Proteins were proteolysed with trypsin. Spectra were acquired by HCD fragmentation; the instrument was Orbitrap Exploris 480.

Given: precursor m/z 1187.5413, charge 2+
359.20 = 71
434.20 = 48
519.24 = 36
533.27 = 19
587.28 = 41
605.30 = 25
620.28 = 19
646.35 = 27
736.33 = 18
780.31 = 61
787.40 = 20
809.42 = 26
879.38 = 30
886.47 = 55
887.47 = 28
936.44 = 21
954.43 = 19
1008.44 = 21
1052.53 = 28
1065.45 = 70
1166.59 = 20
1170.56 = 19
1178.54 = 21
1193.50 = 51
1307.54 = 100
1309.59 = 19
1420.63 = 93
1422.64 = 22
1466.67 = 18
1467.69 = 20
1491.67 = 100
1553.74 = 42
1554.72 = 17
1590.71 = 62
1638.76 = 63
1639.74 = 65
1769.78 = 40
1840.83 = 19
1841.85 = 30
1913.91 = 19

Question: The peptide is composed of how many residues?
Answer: It contains 21 residues.

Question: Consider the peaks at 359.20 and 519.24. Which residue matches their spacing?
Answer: The step is 160.04; cysteine (C) with carbamidomethylation has residue mass 160.03 and matches it.

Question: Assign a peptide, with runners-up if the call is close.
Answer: SLEGFAMFALNQGEVC(+57.02)TC(+57.02)PSR [good]

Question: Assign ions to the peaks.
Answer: 359.20 y3, 519.24 y4, 587.28 b6-18, 605.30 b6, 620.28 y5, 736.33 b7, 780.31 y6, 879.38 y7, 936.44 b9-18, 954.43 b9, 1008.44 y8, 1065.45 y9, 1178.54 precursor-18^2+, 1193.50 y10, 1307.54 y11, 1420.63 y12, 1491.67 y13, 1638.76 y14, 1769.78 y15, 1840.83 y16

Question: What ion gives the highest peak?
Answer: The peak at m/z 1491.67 is the ion y13, which here means the last 13 residues (ALNQGEVCTCPSR), charge 1+.

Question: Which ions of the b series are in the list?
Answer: b6, b7 and b9.

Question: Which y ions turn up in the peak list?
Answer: y3, y4, y5, y6, y7, y8, y9, y10, y11, y12, y13, y14, y15 and y16.